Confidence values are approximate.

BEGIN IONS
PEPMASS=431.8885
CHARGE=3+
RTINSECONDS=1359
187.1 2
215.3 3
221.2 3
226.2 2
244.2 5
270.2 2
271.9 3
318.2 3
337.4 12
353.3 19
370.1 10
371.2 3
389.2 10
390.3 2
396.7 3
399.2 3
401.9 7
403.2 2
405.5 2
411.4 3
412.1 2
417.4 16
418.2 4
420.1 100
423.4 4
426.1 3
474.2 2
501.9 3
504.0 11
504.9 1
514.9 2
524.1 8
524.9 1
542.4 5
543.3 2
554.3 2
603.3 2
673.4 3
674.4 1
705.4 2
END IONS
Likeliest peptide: EGTFGEMIGKPK
Confidence in the match: 0.99
PTMs: none | Molecular formula: C57H92N14O18S | Monoisotopic mass: 1292.6435 Da | Precursor mass error: +0.2 ppm | Intensity explained: 34% | Cleavages seen: 7 of 11 | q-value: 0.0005 | Source protein: Nucleic acid-binding protein (B2M23_09530, A0AAC9QUE9) | Protein positions: 31-42 | Organism: Eubacterium limosum | Neutral mass: 1292.644 Da | Order taken from the database: F4-G5, I8-K10, P11-K12
Peak identities:
b4-H2O	417.4
y6++	337.4
y9++	504.0
y10+++	370.1
y11+++	389.2
y7++	401.9
y2	244.2
y5	542.4
b4-H2O 13C	418.2
y6	673.4
b5-H2O	474.2
y10++	554.3
b6-H2O	603.3
y5 13C	543.3
y6 13C	674.4

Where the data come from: The sample originates from Eubacterium limosum. The sample: strain: ATCC 8486; material: cells; medium: defined medium with 50 mM proline betaine; treatment: growth substrate proline betaine. The peptides result from digestion with trypsin. Spectra from Orbitrap Fusion. Fragment tolerance: 0.5 m/z.